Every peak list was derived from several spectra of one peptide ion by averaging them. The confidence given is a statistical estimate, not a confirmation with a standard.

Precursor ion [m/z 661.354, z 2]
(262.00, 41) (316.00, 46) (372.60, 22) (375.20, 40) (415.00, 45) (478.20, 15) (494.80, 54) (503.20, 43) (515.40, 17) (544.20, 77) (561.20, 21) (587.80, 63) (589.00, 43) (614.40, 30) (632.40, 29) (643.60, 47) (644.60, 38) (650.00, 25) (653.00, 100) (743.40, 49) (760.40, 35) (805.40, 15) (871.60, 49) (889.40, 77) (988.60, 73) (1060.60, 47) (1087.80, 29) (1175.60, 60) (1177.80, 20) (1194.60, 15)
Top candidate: FSVVEQEKIDK, 99%
Formula: C59H96N14O20
Monoisotopic mass: 1320.6925 Da
Backbone bonds with an ion: 10 of 10
Fragment ions:
(262.00, 41) [y_2] (316.00, 46) [n/a] (372.60, 22) [n/a] (375.20, 40) [y_3] (415.00, 45) [n/a] (478.20, 15) [n/a] (494.80, 54) [y_8++] (503.20, 43) [y_4] (515.40, 17) [n/a] (544.20, 77) [y_9++ or b_5-H2O] (561.20, 21) [n/a] (587.80, 63) [y_10++] (589.00, 43) [n/a] (614.40, 30) [y_5-H2O] (632.40, 29) [y_5] (643.60, 47) [n/a] (644.60, 38) [n/a] (650.00, 25) [n/a] (653.00, 100) [n/a] (743.40, 49) [n/a] (760.40, 35) [y_6] (805.40, 15) [n/a] (871.60, 49) [n/a] (889.40, 77) [y_7] (988.60, 73) [y_8] (1060.60, 47) [b_9] (1087.80, 29) [y_9] (1175.60, 60) [b_10] (1177.80, 20) [n/a] (1194.60, 15) [n/a]

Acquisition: The sample analysed here came from Danio rerio. Fragment ions were generated by CID. Fragment tolerance: 0.5 m/z.